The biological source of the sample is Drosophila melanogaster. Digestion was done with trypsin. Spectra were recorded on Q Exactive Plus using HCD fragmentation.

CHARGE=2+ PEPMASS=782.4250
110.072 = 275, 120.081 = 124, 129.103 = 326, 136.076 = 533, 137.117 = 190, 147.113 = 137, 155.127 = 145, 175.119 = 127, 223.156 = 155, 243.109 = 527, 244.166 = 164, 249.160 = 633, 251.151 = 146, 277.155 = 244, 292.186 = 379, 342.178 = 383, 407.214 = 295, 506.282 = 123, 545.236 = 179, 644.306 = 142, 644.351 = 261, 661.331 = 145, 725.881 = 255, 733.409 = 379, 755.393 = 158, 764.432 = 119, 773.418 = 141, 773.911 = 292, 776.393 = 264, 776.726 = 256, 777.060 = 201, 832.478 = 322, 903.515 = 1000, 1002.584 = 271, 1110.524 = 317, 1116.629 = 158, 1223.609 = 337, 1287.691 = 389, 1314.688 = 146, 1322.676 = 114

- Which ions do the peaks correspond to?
  y1	155.127
y2	292.186
y3	407.214
y4	506.282
y6	733.409
y7	832.478
y8	903.515
y9	1002.584
y10	1116.629
y12	1287.691
y12²⁺	644.351
y13²⁺	725.881
b2	277.155
b6	661.331
y1-H2O	137.117
b5-NH3	545.236
b6-NH3	644.306
a2	249.160
precursor-H2O²⁺	773.418
precursor-NH3²⁺	773.911
imm(H)	110.072
imm(Y)	136.076

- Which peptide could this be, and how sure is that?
  LYGNNVAVNLVDHK(+8)
Estimated confidence: 0.99

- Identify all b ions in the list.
  b2 and b6.

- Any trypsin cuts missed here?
  It has none.